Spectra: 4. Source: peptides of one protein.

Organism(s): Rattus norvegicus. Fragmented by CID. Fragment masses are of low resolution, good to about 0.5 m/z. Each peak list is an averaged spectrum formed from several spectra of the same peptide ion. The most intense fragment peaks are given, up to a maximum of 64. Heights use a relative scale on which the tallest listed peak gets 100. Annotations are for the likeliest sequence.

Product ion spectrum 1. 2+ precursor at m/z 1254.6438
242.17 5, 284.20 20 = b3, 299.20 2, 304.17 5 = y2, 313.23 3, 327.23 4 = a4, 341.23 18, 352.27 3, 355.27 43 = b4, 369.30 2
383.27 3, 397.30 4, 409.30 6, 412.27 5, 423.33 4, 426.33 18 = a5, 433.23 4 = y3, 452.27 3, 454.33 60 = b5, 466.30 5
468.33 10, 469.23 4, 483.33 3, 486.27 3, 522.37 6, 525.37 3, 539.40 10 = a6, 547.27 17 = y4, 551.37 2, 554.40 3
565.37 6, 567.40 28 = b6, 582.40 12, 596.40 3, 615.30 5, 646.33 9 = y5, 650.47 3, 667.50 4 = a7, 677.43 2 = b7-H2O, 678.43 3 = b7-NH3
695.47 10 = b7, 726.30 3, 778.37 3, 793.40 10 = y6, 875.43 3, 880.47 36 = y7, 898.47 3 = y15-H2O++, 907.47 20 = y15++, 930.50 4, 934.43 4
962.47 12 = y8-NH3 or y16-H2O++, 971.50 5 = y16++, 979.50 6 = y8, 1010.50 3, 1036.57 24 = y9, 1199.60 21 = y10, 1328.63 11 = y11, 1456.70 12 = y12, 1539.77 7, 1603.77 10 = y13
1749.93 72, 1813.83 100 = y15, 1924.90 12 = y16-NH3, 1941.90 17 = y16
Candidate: GIIAVLQPIM[Oxidation]QEYGVSFVNEER, probability 0.99

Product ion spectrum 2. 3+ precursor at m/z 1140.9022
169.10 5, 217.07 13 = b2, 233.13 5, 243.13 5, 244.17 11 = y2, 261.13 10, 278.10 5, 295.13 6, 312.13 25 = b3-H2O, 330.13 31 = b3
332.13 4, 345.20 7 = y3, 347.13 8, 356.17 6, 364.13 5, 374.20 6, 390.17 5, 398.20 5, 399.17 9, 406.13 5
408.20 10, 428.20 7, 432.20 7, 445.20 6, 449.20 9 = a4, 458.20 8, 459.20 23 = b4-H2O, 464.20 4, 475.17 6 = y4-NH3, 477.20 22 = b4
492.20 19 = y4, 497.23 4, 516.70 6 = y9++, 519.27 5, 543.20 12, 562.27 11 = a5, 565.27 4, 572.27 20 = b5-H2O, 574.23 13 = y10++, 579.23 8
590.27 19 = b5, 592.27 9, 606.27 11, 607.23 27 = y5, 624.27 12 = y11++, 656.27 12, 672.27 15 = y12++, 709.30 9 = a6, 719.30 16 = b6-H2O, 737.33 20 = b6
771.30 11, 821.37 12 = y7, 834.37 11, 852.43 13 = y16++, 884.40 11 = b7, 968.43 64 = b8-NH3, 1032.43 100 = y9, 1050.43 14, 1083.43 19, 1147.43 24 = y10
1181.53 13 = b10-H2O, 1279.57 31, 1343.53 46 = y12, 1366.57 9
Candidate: SELFLFFTTILQNYSVSSPVDPNTIDM[Oxidation]TPK, probability 0.99

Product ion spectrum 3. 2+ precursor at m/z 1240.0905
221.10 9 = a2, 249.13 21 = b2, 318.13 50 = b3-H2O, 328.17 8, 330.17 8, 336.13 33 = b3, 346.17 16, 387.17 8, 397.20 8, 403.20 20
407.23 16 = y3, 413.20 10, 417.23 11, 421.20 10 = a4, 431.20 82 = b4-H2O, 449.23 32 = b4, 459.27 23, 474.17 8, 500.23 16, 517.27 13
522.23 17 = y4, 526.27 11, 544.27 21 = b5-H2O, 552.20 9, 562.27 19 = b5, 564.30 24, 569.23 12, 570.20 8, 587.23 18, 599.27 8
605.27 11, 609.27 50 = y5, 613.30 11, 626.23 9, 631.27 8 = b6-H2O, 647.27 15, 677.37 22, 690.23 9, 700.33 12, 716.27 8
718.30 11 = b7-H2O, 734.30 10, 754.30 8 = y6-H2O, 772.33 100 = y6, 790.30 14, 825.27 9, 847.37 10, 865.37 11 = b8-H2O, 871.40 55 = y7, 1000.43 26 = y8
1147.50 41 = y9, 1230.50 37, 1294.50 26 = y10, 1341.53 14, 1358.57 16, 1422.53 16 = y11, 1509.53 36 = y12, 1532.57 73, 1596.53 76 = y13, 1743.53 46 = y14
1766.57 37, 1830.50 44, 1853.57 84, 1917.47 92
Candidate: TFSLISSFSSQM[Oxidation]FEVYSDFLK, probability 0.99

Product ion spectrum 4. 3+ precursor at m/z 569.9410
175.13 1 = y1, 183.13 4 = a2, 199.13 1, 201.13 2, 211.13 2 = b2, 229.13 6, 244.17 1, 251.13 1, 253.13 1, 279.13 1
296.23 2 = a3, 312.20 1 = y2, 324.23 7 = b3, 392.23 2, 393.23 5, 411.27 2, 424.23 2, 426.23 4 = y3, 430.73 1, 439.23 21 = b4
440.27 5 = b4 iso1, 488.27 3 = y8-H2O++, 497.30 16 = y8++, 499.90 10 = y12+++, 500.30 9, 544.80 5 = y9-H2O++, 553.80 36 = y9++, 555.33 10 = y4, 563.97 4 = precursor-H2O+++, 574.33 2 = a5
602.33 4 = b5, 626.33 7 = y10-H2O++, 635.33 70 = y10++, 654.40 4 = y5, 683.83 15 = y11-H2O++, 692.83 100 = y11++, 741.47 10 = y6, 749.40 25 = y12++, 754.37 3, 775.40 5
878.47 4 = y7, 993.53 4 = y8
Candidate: E[Glu->pyro-Glu]VLDYIDHSVENHR, probability 0.99

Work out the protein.
Cytochrome P450 2B3 (Cyp2b3, P13107).

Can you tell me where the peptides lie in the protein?
GIIAVLQPIMQEYGVSFVNEER (99-120), TFSLISSFSSQMFEVYSDFLK (205-225), EVLDYIDHSVENHR (240-253), SELFLFFTTILQNYSVSSPVDPNTIDMTPK (444-473).

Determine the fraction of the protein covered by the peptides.
Of the 491 residues in the protein, the peptides cover 87, or 18%.